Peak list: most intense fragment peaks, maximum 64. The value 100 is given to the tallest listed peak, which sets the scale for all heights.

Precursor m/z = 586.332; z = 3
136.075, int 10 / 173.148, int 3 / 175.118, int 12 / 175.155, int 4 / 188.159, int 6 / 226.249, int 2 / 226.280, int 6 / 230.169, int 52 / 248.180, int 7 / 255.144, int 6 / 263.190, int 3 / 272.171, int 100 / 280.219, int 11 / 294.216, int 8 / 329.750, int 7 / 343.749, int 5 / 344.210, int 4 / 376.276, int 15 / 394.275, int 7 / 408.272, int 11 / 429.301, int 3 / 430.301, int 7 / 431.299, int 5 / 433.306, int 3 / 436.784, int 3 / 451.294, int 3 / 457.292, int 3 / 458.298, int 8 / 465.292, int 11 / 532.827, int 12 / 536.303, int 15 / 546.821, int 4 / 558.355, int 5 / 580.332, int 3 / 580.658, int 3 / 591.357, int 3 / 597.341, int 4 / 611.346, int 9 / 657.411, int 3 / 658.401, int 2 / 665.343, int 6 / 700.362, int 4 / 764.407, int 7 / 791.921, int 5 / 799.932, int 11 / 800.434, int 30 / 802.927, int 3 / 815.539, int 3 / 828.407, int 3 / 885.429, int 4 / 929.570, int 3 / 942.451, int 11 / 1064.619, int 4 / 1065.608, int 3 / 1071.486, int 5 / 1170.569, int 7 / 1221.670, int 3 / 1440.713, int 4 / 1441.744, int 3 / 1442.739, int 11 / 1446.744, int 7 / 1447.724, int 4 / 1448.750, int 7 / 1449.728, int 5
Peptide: [TMT6plex]-K[TMT6plex]VEGGYEC[Carbamidomethyl]K[TMT6plex] [99%]
Explained intensity: 36% | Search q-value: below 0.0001 | Protein's organism: Homo sapiens | Order not fixed by the main ion series: none
Annotation:
ion	m/z
cleaved tag	230.169
y2	536.303
y1	376.276
b3^2	408.272
y6	942.451
b5^2	465.292
immonium Y	136.075
b7^2	611.346
b1^2	294.216
y8	1170.569
y3	665.343
y7	1071.486
b2^2	343.749
b6^2	546.821
y5	885.429
b3	815.539
b7	1221.670
precursor-H2O^3	580.332
b5	929.570
b4^2	436.784
y4	828.407
precursor-NH3^3	580.658

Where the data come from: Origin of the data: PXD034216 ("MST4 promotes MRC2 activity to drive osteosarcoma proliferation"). The sample under study is from Homo sapiens. The sample: strain: SaOS-2; material: osteosarcoma cells; tmt mix: MST4 overexpression and empty vector control, three replicates each. Digest: trypsin. Acquisition details: instrument Orbitrap Fusion, fragmentation HCD.